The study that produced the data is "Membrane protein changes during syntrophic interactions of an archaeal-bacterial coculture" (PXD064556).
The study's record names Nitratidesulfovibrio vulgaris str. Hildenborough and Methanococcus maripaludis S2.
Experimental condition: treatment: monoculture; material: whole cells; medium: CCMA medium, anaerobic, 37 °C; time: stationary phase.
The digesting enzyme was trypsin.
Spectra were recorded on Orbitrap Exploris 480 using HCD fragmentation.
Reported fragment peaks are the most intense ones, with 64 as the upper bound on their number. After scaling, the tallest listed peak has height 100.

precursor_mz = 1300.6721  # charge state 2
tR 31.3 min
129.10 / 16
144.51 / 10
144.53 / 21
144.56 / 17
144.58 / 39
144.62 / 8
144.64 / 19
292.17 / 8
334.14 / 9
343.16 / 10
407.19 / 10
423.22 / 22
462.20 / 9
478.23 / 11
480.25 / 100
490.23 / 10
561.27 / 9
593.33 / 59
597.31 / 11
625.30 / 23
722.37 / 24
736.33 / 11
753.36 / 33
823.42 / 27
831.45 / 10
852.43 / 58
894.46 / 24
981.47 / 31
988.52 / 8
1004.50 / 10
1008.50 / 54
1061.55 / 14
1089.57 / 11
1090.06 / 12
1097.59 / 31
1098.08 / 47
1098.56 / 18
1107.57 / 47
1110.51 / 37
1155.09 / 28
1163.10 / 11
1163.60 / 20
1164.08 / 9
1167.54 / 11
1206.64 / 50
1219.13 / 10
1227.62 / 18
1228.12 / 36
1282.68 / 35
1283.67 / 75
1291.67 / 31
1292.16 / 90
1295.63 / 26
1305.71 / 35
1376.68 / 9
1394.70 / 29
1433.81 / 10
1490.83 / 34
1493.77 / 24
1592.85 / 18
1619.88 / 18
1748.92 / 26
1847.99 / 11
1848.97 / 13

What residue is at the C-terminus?
Residue: lysine (K).

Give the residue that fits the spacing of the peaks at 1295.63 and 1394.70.
The match is valine (V): gap 99.07, residue mass 99.07.

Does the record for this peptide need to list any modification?
No, none to report.

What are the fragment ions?
129.10 is y1-H2O+, 292.17 is b2+, 334.14 is int DAF, 407.19 is b3+, 423.22 is y3+, 478.23 is b4+, 480.25 is y4+, 593.33 is y5+, 597.31 is a5+, 625.30 is b5+, 722.37 is y6+, 736.33 is b6-NH3+, 753.36 is b6+, 823.42 is y7+, 852.43 is b7+, 894.46 is y8+, 981.47 is b8+, 988.52 is y18++, 1004.50 is b18++, 1008.50 is y9+, 1089.57 is b20++, 1097.59 is y20++, 1107.57 is y10+, 1110.51 is b9+, 1155.09 is y21++, 1163.10 is b21++, 1163.60 is b21++ M+1, 1167.54 is b10+, 1206.64 is y11+, 1219.13 is y22++, 1227.62 is b22++, 1228.12 is b22++ M+1, 1291.67 is prec-H2O++, 1292.16 is prec-NH3++, 1295.63 is b11+, 1305.71 is y12+, 1376.68 is b12-H2O+, 1394.70 is b12+, 1433.81 is y13+, 1490.83 is y14+, 1493.77 is b13+, 1592.85 is b14+, 1619.88 is y15+, 1748.92 is y16+, 1847.99 is y17+

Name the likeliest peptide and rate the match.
{"YKDAFQVEEGKVVVNATEIGFEK": 0.99}

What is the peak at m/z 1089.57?
m/z 1089.57, ion b20++, the first 20 residues (YKDAFQVEEGKVVVNATEIG), charge 2+.